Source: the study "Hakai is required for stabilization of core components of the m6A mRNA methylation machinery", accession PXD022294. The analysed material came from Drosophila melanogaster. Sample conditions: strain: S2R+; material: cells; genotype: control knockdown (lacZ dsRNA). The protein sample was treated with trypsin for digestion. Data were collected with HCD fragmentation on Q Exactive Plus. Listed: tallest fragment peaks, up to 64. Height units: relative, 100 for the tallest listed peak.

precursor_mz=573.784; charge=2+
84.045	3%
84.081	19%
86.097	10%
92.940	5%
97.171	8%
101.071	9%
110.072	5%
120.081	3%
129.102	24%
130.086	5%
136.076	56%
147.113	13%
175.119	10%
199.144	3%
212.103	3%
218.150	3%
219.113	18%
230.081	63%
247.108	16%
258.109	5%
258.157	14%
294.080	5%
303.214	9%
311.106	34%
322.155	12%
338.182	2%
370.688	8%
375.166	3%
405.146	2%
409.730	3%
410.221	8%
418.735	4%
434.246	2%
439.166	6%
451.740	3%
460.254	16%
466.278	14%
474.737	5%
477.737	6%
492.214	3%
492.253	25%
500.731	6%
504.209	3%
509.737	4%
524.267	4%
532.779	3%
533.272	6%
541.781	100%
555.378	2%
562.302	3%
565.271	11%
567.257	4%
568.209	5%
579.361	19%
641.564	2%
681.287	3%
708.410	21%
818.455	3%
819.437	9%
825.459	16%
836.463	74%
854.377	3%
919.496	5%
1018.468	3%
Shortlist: {"YM(ox)QELYRK": 0.99}
Mods: oxidation on M2
Monoisotopic mass: 1145.5539 Da
Cleavages seen: 7 of 7
Organism: Drosophila melanogaster
Residues the ladder does not order: none
Peak identities: 84.045 [E-H2O immonium] | 84.081 [K-NH3 immonium] | 86.097 [L/I immonium] | 101.071 [Q immonium] | 129.102 [y1-H2O+] | 130.086 [y1-NH3+] | 136.076 [Y immonium] | 147.113 [y1+] | 247.108 [b2-CH4SO+] | 258.109 [internal QE] | 303.214 [y2+] | 311.106 [b2+] | 375.166 [b3-CH4SO+] | 405.146 [internal M(ox)QE] | 409.730 [y6-H2O++] | 410.221 [y6-NH3++] | 418.735 [y6++] | 439.166 [b3+] | 460.254 [y7-CH4SO++] | 466.278 [y3+] | 492.214 [b7-NH3++] | 492.253 [y7++] | 500.731 [b7++] | 504.209 [b4-CH4SO+] | 562.302 [internal ELYR] | 565.271 [parent-NH3++] | 568.209 [b4+] | 579.361 [y4+] | 681.287 [b5+] | 708.410 [y5+] | 818.455 [y6-H2O+] | 819.437 [y6-NH3+] | 836.463 [y6+] | 919.496 [y7-CH4SO+]